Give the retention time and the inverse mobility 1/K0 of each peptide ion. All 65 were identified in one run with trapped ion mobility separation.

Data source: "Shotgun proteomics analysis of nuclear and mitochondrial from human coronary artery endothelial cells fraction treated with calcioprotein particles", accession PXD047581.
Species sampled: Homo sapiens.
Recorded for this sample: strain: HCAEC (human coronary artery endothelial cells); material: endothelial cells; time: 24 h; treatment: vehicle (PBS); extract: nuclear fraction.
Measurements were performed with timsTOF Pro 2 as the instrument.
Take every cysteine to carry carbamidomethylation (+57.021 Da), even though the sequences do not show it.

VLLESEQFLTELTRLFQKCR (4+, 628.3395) RT 51.8 min; 1/K0 = 0.856
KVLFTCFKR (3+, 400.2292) RT 14.4 min; 1/K0 = 0.726
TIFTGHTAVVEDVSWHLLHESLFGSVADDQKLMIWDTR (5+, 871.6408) RT 51.3 min; 1/K0 = 1.101
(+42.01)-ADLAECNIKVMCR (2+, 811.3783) RT 31.5 min; 1/K0 = 1.072
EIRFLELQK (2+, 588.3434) RT 28.3 min; 1/K0 = 0.927
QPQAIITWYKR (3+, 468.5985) RT 24.8 min; 1/K0 = 0.782
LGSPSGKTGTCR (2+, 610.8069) RT 7.3 min; 1/K0 = 0.955
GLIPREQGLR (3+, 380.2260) RT 16.6 min; 1/K0 = 0.729
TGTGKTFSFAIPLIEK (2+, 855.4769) RT 42.6 min; 1/K0 = 1.137
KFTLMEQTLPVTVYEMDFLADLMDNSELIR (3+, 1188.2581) RT 54.5 min; 1/K0 = 1.127
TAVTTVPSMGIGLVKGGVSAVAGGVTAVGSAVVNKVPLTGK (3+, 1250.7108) RT 51.6 min; 1/K0 = 1.463
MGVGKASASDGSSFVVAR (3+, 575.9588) RT 19.2 min; 1/K0 = 0.807
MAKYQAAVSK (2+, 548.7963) RT 8.2 min; 1/K0 = 0.886
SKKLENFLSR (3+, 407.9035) RT 12.7 min; 1/K0 = 0.736
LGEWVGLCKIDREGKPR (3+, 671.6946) RT 22.1 min; 1/K0 = 0.929
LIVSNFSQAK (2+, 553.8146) RT 21.3 min; 1/K0 = 0.880
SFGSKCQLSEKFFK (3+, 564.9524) RT 20.8 min; 1/K0 = 0.839
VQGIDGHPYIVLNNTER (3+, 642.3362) RT 26.8 min; 1/K0 = 0.844
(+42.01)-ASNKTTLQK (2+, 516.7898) RT 8.1 min; 1/K0 = 0.855
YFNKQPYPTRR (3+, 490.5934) RT 9.1 min; 1/K0 = 0.802
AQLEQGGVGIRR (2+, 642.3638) RT 11.4 min; 1/K0 = 0.961
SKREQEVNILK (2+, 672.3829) RT 9.5 min; 1/K0 = 0.976
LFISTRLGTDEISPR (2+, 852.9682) RT 32.5 min; 1/K0 = 1.144
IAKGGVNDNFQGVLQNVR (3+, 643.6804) RT 28.3 min; 1/K0 = 0.897
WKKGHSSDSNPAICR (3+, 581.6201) RT 7.5 min; 1/K0 = 0.858
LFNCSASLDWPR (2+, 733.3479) RT 36.4 min; 1/K0 = 1.051
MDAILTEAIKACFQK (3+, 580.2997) RT 39.8 min; 1/K0 = 0.886
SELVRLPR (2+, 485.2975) RT 16.8 min; 1/K0 = 0.857
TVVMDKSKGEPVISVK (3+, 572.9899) RT 17.0 min; 1/K0 = 0.890
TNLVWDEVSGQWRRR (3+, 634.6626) RT 30.4 min; 1/K0 = 0.851
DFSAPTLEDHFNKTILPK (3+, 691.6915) RT 35.5 min; 1/K0 = 0.925
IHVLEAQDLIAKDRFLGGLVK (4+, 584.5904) RT 42.1 min; 1/K0 = 0.847
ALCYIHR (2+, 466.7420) RT 10.8 min; 1/K0 = 0.823
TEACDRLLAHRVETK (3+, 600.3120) RT 10.9 min; 1/K0 = 0.875
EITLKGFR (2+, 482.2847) RT 18.9 min; 1/K0 = 0.871
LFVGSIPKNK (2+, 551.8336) RT 16.7 min; 1/K0 = 0.928
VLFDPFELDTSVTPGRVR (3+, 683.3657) RT 46.4 min; 1/K0 = 0.932
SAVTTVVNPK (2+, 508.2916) RT 13.3 min; 1/K0 = 0.851
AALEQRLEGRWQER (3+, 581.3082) RT 16.9 min; 1/K0 = 0.841
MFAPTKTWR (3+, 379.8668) RT 17.2 min; 1/K0 = 0.774
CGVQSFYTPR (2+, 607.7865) RT 20.3 min; 1/K0 = 0.919
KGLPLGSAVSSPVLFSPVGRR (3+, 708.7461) RT 36.8 min; 1/K0 = 1.001
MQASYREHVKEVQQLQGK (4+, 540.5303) RT 12.5 min; 1/K0 = 0.840
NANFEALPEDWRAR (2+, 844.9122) RT 29.0 min; 1/K0 = 1.058
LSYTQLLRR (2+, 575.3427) RT 23.6 min; 1/K0 = 0.926
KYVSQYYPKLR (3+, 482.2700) RT 14.7 min; 1/K0 = 0.811
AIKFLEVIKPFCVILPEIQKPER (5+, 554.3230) RT 48.9 min; 1/K0 = 0.940
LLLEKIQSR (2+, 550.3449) RT 18.4 min; 1/K0 = 0.906
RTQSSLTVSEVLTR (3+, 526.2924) RT 22.6 min; 1/K0 = 0.763
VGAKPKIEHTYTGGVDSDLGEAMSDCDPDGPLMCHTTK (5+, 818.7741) RT 28.4 min; 1/K0 = 1.041
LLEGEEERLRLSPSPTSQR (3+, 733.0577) RT 23.3 min; 1/K0 = 0.936
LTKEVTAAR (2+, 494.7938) RT 7.7 min; 1/K0 = 0.867
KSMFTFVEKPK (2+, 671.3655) RT 17.7 min; 1/K0 = 0.982
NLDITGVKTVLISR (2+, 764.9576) RT 35.6 min; 1/K0 = 1.073
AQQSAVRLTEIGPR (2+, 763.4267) RT 18.7 min; 1/K0 = 1.043
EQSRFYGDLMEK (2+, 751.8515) RT 20.8 min; 1/K0 = 1.022
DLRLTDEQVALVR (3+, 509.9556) RT 32.2 min; 1/K0 = 0.792
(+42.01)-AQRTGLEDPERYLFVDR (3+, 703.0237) RT 38.3 min; 1/K0 = 0.914
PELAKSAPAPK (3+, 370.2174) RT 8.9 min; 1/K0 = 0.779
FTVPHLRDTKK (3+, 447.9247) RT 12.0 min; 1/K0 = 0.733
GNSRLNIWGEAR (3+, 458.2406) RT 19.1 min; 1/K0 = 0.800
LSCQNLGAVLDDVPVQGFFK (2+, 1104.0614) RT 51.0 min; 1/K0 = 1.243
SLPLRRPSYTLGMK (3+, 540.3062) RT 21.8 min; 1/K0 = 0.778
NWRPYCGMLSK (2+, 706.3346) RT 21.4 min; 1/K0 = 0.971
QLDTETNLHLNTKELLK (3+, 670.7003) RT 28.3 min; 1/K0 = 0.945